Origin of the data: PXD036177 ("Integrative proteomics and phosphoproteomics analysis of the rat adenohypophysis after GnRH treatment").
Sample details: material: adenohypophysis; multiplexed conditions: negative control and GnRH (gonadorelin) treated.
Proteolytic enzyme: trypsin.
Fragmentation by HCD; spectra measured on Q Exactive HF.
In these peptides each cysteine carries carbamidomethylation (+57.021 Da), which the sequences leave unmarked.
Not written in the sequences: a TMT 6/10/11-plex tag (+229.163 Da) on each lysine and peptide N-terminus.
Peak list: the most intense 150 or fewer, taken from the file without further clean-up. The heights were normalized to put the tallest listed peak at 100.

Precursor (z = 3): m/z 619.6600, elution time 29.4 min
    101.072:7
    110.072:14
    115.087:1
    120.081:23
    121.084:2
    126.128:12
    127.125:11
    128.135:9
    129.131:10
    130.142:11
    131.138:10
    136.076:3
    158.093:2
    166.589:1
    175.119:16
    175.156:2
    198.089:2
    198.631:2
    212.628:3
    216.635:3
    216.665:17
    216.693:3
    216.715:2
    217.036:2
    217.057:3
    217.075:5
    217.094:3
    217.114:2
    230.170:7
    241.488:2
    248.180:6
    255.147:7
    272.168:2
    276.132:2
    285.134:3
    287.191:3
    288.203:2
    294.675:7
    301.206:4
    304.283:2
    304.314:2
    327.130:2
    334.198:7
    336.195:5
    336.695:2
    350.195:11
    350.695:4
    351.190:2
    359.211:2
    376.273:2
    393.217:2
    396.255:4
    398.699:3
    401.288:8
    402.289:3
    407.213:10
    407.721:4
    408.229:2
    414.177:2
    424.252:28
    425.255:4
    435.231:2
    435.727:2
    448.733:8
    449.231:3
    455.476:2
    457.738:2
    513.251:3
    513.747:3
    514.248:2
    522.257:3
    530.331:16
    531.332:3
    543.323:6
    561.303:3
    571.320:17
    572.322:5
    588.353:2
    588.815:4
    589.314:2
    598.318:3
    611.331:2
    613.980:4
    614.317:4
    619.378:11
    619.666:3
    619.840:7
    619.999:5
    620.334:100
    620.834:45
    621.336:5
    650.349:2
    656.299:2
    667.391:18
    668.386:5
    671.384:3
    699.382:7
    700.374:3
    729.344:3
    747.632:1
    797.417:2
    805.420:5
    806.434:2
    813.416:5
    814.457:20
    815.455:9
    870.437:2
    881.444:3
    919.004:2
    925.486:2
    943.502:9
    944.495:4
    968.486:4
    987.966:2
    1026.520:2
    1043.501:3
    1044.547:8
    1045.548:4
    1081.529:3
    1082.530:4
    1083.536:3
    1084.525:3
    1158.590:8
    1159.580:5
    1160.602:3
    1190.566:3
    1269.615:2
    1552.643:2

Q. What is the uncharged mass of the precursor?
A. 1855.958 Da, which is the difference m/z − 1.00728 multiplied by 3.

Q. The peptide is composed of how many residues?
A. 13 residues.

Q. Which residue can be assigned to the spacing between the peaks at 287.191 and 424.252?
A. The step is 137.061; histidine (H) has residue mass 137.059 and matches it.

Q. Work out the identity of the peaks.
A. y1 (175.119), y2 (288.203), y3 (401.288), y4 (530.331), y5 (667.391), y5^2 (334.198), y6 (814.457), y7 (943.502), y8 (1044.547), y9 (1158.590), b1 (287.191), b2 (424.252), b2^2 (212.628), b3 (571.320), b4 (699.382), b4^2 (350.195), b5 (813.416), b5^2 (407.213), b6^2 (457.738), b7 (1043.501), b7^2 (522.257), b8 (1190.566), y1-NH3 (158.093), y7-H2O (925.486), y10-NH3 (1269.615), b5-NH3^2 (398.699), b6-H2O^2 (448.733), b7-H2O^2 (513.251), a2 (396.255), a3 (543.323), a4 (671.384), precursor-NH3^3 (613.980), FQ internal (276.132), HF internal (285.134), EFH internal (414.177), imm Q (101.072), imm H (110.072), imm F (120.081), cleaved tag (230.170), reporter ion (126.128), reporter ion (127.125), reporter ion (128.135), reporter ion (129.131), reporter ion (130.142), reporter ion (131.138), imm F isotope (121.084), b4^2 isotope (350.695), y3 isotope (402.289), b2 isotope (425.255), b6-H2O^2 isotope (449.231), y4 isotope (531.332), b3 isotope (572.322), precursor-NH3^3 isotope (614.317), y6 isotope (815.455), y8 isotope (1045.548)

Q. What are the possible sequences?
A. GHFQNTEFHELIR (prob. 99%)

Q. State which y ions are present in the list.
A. y1, y2, y3, y4, y5, y6, y7, y8 and y9.